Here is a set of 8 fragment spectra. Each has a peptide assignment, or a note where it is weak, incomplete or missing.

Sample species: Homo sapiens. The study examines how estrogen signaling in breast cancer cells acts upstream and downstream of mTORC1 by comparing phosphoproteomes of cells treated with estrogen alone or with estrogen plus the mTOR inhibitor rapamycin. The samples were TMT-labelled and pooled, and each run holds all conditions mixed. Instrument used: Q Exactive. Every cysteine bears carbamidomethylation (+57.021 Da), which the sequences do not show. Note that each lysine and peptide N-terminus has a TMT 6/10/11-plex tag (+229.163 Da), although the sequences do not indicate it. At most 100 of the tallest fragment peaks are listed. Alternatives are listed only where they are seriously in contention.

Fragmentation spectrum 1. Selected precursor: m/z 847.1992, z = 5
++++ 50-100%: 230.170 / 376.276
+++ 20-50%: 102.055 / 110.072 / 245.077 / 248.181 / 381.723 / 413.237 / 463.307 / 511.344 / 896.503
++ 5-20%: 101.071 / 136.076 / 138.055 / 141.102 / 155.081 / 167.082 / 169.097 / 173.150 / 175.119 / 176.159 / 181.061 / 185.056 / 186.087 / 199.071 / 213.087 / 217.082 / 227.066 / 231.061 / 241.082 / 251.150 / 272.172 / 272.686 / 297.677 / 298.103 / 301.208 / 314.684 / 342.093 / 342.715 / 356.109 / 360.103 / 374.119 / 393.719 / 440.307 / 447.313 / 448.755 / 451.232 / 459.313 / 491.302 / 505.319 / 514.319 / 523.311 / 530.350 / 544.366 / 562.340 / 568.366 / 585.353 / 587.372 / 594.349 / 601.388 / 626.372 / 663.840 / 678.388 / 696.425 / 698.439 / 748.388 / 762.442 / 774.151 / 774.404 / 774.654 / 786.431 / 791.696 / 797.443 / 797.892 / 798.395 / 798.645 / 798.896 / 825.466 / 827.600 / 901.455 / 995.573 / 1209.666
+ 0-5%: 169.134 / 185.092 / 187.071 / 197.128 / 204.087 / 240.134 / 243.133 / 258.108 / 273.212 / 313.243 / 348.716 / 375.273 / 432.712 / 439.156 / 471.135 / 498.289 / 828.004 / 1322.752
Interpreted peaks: no ion series assigned
Proposed sequence: not identified

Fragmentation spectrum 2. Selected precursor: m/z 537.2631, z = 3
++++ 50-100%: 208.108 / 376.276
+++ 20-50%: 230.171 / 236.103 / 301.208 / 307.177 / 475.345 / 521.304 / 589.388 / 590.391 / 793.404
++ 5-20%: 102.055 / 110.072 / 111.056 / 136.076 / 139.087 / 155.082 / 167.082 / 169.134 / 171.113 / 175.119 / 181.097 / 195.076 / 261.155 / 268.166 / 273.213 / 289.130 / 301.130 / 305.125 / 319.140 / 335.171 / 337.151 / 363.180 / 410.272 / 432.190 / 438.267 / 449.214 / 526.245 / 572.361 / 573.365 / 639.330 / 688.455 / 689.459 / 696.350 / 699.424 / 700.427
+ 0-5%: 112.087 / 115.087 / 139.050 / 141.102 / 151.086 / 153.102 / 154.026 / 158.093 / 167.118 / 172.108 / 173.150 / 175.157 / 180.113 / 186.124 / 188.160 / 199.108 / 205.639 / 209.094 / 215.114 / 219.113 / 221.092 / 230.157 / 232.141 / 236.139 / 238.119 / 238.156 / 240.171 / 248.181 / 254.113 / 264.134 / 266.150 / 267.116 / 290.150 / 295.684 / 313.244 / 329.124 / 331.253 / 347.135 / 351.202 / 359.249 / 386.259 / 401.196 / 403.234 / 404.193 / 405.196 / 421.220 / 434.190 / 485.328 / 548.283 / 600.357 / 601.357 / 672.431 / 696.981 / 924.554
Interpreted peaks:
* 110.072 = imm(H)
* 112.087 = imm(R-NH3)
* 136.076 = imm(Y)
* 158.093 = y1-NH3
* 175.119 = y1
* 215.114 = y2-NH3
* 230.171 = whole tag
* 232.141 = y2
* 261.155 = b3-H3PO4^2
* 268.166 = int(PGI)
* 273.213 = a1
* 301.208 = b1
* 363.180 = y3
* 410.272 = a2
* 438.267 = b2
* 521.304 = b3-H3PO4
* 526.245 = y4
* 639.330 = y5
* 696.350 = y6
* 793.404 = y7
Proposed sequence: AHT[Phospho]PTPGIYMGR
Match probability: 95%

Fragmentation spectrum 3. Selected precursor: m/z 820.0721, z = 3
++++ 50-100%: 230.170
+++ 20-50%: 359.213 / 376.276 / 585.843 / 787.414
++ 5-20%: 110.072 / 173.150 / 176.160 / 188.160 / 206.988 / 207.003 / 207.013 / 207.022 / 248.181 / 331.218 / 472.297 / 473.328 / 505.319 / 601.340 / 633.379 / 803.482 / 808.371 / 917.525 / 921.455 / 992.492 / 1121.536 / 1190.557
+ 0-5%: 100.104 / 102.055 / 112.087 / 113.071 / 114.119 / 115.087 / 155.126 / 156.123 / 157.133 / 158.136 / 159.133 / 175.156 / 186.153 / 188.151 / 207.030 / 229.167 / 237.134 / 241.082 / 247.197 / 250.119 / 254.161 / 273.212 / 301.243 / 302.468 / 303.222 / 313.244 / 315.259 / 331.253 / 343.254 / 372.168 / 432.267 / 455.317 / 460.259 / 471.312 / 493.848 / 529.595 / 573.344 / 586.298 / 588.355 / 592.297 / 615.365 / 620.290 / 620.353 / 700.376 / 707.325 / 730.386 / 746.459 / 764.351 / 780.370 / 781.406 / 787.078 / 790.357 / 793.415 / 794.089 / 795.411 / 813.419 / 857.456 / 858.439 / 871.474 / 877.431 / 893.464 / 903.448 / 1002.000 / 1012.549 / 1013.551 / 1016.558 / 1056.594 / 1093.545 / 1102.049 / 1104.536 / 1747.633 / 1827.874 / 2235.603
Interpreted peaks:
* 102.055 = imm(E)
* 112.087 = imm(R-NH3)
* 230.170 = whole tag
* 254.161 = int(PR)
* 331.218 = a1
* 359.213 = b1
* 376.276 = y1
* 432.267 = a2
* 460.259 = b2
* 505.319 = y2
* 585.843 = y8^2
* 592.297 = a3
* 615.365 = y3-H2O
* 620.290 = b3
* 620.353 = y9-H3PO4^2
* 633.379 = y3
* 707.325 = b4
* 746.459 = y4
* 780.370 = a5
* 787.414 = precursor-H3PO4^3
* 790.357 = b5-H2O
* 803.482 = y5
* 808.371 = b5
* 893.464 = a6
* 903.448 = b6-H2O
* 917.525 = y6
* 921.455 = b6
* 992.492 = b7
* 1056.594 = y7-NH3
* 1093.545 = a8
* 1121.536 = b8
* 1190.557 = b9-H3PO4
Proposed sequence: ETCSTLAES[Phospho]PRNGLQEK
Match probability: 99%

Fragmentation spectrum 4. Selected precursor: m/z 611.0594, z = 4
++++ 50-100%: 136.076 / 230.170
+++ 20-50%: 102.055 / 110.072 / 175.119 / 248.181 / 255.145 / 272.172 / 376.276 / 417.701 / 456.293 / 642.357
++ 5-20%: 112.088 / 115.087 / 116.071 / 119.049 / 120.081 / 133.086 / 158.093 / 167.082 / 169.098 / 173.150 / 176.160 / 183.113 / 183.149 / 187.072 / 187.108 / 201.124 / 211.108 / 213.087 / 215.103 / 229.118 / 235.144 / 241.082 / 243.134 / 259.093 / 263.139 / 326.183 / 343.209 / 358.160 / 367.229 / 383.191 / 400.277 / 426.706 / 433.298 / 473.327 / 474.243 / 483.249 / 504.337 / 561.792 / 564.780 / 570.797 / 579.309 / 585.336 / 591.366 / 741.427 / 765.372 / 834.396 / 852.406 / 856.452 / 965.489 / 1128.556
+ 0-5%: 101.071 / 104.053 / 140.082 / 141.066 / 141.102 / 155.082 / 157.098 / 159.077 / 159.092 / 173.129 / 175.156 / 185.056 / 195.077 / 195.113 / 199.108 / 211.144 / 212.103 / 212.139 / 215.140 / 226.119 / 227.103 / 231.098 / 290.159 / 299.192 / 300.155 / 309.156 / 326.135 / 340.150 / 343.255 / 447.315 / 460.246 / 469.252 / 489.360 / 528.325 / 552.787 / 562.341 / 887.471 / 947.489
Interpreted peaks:
* 102.055 = imm(E)
* 110.072 = imm(H)
* 112.088 = imm(R-NH3)
* 136.076 = imm(Y)
* 141.102 = int(AP-CO)
* 157.098 = int(VG)
* 158.093 = y1-NH3
* 159.077 = int(DA-CO)
* 169.098 = int(AP)
* 173.129 = int(SL-CO)
* 175.119 = y1
* 183.113 = int(SL-H2O)
* 187.072 = int(DA)
* 187.108 = int(VD-CO)
* 201.124 = int(SL)
* 211.108 = int(VE-H2O)
* 213.087 = int(PD)
* 215.103 = int(VD)
* 215.140 = int(EI-CO)
* 229.118 = int(VE)
* 230.170 = whole tag
* 231.098 = int(EE-CO)
* 235.144 = int(YV-CO)
* 241.082 = int(EE-H2O)
* 243.134 = int(EI)
* 255.145 = y2-NH3
* 259.093 = int(EE)
* 263.139 = int(YV)
* 272.172 = y2
* 290.159 = b3^2
* 300.155 = int(GEI)
* 326.183 = y3-NH3
* 340.150 = int(VEE-H2O)
* 343.209 = y3
* 358.160 = int(VEE)
* 367.229 = b1
* 383.191 = b5^2
* 417.701 = b6-H2O^2
* 426.706 = b6^2
* 456.293 = y4
* 474.243 = b7-H2O^2
* 483.249 = b7^2
* 564.780 = b8^2
* 579.309 = b3
* 585.336 = y5
* 642.357 = y6
* 741.427 = y7
* 765.372 = b5
* 834.396 = b6-H2O
* 852.406 = b6
* 856.452 = y8
* 965.489 = b7
* 1128.556 = b8
Proposed sequence: HPDADSLYVEEVDVGEIAPR picked at isotope +1
Match probability: 99%

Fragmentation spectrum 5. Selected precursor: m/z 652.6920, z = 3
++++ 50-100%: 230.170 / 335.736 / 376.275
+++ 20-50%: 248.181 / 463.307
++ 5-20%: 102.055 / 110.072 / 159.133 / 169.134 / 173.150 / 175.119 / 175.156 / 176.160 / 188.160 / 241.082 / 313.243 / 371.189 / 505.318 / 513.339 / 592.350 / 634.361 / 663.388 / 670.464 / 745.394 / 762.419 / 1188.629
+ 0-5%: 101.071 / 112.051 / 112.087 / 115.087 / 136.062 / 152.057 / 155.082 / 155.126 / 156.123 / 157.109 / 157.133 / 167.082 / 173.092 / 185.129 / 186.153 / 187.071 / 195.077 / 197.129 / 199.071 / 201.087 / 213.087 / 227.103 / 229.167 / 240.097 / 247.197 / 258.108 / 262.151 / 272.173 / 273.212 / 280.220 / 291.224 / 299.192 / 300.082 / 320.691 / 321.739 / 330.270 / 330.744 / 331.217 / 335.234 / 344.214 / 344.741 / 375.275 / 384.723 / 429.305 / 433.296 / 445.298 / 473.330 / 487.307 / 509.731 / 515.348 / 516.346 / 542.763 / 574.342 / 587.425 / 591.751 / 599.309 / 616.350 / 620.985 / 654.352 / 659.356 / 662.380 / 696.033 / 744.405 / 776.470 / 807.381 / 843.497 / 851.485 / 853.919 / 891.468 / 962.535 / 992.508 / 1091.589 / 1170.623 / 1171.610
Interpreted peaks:
* 101.071 = imm(Q)
* 102.055 = imm(E)
* 230.170 = whole tag
* 335.736 = b2-H3PO4^2
* 376.275 = y1
* 384.723 = b2^2
* 487.307 = y2-H2O
* 505.318 = y2
* 587.425 = b1
* 616.350 = y3-H2O
* 634.361 = y3
* 670.464 = b2-H3PO4
* 744.405 = y4-H2O
* 745.394 = y4-NH3
* 762.419 = y4
* 891.468 = y5
* 992.508 = y6
* 1170.623 = y8-H2O
* 1171.610 = y8-NH3
* 1188.629 = y8
Proposed sequence: KT[Phospho]PVTEQEEK
Match probability: 99%

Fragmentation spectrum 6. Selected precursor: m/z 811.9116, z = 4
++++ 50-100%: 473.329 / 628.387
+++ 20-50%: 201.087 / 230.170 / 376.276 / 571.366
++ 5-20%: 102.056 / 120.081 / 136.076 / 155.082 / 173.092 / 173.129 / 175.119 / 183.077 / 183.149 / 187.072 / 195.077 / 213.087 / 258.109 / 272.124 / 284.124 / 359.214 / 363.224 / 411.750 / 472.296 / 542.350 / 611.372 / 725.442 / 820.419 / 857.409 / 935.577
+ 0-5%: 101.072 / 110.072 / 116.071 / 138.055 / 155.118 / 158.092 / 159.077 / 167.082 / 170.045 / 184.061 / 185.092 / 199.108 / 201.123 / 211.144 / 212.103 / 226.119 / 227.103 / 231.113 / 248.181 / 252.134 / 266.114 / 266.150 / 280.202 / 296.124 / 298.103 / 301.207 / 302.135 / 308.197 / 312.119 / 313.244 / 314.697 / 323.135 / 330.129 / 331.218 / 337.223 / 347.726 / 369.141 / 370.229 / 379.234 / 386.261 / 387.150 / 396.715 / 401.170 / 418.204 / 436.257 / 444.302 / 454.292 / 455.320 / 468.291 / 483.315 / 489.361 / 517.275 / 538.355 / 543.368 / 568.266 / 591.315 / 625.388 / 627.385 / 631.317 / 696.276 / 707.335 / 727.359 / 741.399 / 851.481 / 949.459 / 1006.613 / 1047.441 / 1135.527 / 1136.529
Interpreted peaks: no ion series assigned
Proposed sequence: no confident match

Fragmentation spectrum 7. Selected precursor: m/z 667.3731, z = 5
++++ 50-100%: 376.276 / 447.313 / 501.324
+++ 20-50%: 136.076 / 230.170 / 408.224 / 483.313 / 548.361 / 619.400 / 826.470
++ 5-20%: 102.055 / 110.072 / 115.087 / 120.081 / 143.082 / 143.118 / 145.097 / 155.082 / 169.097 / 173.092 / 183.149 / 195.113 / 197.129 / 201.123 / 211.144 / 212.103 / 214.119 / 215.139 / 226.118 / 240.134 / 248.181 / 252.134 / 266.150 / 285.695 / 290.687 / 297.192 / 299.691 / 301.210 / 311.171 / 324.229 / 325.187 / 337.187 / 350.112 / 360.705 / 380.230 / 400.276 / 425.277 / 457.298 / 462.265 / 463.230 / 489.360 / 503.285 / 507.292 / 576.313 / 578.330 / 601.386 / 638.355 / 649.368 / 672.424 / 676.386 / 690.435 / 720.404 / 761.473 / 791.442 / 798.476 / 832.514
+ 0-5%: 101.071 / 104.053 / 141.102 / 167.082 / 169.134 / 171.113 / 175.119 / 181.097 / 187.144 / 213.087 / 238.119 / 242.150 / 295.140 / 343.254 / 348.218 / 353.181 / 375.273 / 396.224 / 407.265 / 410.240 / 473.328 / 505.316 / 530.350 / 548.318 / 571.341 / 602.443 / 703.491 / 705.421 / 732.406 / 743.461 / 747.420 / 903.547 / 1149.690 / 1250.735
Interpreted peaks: no ion series assigned
Proposed sequence: none found

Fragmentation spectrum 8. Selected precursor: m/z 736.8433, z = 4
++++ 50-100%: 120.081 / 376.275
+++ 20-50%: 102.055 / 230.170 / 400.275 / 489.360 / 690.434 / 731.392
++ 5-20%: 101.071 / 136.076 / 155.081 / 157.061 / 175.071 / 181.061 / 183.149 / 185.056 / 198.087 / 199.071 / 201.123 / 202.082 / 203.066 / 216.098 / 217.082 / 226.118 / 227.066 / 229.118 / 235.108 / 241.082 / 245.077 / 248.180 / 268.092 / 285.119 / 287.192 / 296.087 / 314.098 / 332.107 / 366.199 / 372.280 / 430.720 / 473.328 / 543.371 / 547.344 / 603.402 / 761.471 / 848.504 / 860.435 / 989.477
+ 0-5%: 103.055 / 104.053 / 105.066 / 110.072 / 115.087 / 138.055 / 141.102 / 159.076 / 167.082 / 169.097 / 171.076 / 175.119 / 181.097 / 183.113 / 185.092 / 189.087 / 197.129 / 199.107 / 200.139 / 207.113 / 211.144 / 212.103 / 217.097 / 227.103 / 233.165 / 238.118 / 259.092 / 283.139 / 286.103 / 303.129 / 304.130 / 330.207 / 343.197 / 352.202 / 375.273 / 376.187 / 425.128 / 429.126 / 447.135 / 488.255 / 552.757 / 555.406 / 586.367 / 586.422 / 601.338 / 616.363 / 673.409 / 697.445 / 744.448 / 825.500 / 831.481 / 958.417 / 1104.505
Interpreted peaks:
* 101.071 = imm(Q)
* 102.055 = imm(E)
* 120.081 = imm(F)
* 157.061 = int(SS-H2O)
* 159.076 = int(SA)
* 175.071 = int(SS)
* 185.056 = int(DS-H2O)
* 189.087 = int(SE-CO)
* 198.087 = int(SQ-H2O)
* 199.071 = int(SE-H2O)
* 201.123 = int(DL-CO)
* 202.082 = int(SN)
* 203.066 = int(DS)
* 207.113 = int(FS-CO)
* 216.098 = int(SQ)
* 217.082 = int(SE)
* 217.097 = int(FS-H2O)
* 227.066 = int(DE-H2O)
* 229.118 = int(DL)
* 230.170 = whole tag
* 235.108 = int(FS)
* 241.082 = int(EE-H2O)
* 245.077 = int(DE)
* 259.092 = int(EE)
* 285.119 = int(SSQ-H2O)
* 287.192 = b1
* 303.129 = int(SSQ)
* 314.098 = int(EDS-H2O)
* 332.107 = int(EDS)
* 372.280 = a2
* 376.187 = int(DLF)
* 376.275 = y1
* 400.275 = b2
* 447.135 = int(DSED)
* 489.360 = y2
* 547.344 = b3
* 603.402 = y3
* 616.363 = b4-H3PO4
* 673.409 = y4-NH3
* 690.434 = y4
* 731.392 = b5-H3PO4
* 744.448 = y5-NH3
* 761.471 = y5
* 831.481 = y6-NH3
* 848.504 = y6
* 860.435 = b6-H3PO4
* 958.417 = b6
* 989.477 = b7-H3PO4
* 1104.505 = b8-H3PO4
Proposed sequence: GLFS[Phospho]DEEDSEDLFSSQSASNLK picked at isotope +1
Match probability: 98%